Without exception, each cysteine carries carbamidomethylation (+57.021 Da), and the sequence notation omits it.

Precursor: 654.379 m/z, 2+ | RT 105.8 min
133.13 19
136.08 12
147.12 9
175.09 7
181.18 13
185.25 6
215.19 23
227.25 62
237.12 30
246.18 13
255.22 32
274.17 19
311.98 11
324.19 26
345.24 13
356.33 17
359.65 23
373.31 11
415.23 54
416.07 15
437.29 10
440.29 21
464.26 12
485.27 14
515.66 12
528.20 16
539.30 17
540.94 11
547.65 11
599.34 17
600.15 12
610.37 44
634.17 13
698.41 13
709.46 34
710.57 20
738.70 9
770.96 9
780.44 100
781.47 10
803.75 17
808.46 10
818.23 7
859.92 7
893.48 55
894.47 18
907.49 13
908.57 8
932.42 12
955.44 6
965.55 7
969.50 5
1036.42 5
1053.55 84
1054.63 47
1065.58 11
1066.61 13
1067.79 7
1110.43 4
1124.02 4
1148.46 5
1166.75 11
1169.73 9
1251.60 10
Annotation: y1 = 147.12, a2 = 227.25, b2-H2O = 237.12, y2 = 246.18, b2 = 255.22, b3 = 415.23, b3 M+1 = 416.07, y4 = 440.29, b4 = 528.20, y5 = 539.30, b5 = 599.34, y6 = 610.37, b6 = 698.41, y7 = 709.46, y7 M+1 = 710.57, y8 = 780.44, y8 M+1 = 781.47, y9 = 893.48, y9 M+1 = 894.47, b9-H2O = 907.49, b9-H2O M+1 = 908.57, y10-NH3 = 1036.42, y10 = 1053.55, y10 M+1 = 1054.63, y11 = 1166.75
Call: [+42.0106]-VLCLAVAVGHVK - 85% / something unlisted - 15%
PTMs: acetylation on the N-terminus; Chemical formula: C59H102N16O15S; Intensity explained: 63%; Cleavages seen: 10 of 11; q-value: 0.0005; Protein match: Large ribosomal subunit protein uL1 (rpl10a, Q6PC69); Residues: 161-172; Precursor neutral mass: 1306.743 Da; Order taken from the database: G9-H10

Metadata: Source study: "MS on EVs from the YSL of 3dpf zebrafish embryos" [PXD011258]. Taxonomy: Danio rerio. Experimental condition: material: extracellular vesicles. Digestion enzyme: trypsin. Spectra from LTQ Orbitrap, fragmentation method HCD. Fragments were measured at unit resolution, so match them within 0.5 m/z.